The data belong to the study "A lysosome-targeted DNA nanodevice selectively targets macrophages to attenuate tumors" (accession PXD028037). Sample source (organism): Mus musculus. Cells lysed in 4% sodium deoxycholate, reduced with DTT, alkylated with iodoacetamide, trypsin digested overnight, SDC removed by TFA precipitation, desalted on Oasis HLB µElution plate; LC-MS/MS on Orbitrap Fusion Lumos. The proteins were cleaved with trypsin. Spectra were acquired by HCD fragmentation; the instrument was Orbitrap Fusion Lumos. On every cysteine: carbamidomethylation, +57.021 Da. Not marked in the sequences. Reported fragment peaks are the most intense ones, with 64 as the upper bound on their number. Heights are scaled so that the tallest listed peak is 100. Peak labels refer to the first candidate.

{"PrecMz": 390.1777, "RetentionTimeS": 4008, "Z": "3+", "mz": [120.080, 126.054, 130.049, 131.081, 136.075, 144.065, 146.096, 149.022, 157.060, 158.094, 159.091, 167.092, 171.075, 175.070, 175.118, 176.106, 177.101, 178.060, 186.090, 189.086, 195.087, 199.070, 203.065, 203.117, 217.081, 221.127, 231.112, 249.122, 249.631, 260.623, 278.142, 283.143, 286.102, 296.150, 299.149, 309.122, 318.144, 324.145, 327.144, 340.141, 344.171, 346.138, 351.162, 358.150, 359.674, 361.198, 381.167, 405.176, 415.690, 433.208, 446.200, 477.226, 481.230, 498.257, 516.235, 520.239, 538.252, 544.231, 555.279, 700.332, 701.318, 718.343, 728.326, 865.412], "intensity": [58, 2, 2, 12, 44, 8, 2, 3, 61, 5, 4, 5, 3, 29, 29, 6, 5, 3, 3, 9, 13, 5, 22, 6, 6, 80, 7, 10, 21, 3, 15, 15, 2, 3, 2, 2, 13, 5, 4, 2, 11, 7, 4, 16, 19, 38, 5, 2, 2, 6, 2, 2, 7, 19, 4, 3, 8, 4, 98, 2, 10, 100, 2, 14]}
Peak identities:
175.118 y1
361.198 y2
498.257 y3
249.631 y3(2+)
555.279 y4
278.142 y4(2+)
718.343 y5
359.674 y5(2+)
865.412 y6
433.208 y6(2+)
203.065 b2
158.094 y1-17
344.171 y2-17
481.230 y3-17
538.252 y4-17
701.318 y5-17
351.162 y5-17(2+)
286.102 b3-18
175.070 a2
167.092 int. GH-28
189.086 int. DT-28
195.087 int. GH
199.070 int. DT-18
217.081 int. DT
221.127 int. TF-28
231.112 int. TF-18
249.122 int. TF
296.150 int. HW-28
324.145 int. HW
358.150 int. YGH
381.167 int. GHW
544.231 int. YGHW
120.080 imm F
136.075 imm Y
159.091 imm W
Top candidate: SDTFYGHWR
Assignment confidence: 99%
Other contenders: none found
Modifications: none
Monoisotopic mass: 1167.5098 Da
Matched intensity: 80%
Bonds covered: 7 of 8
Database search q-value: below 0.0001
Observed mass: 1167.511 Da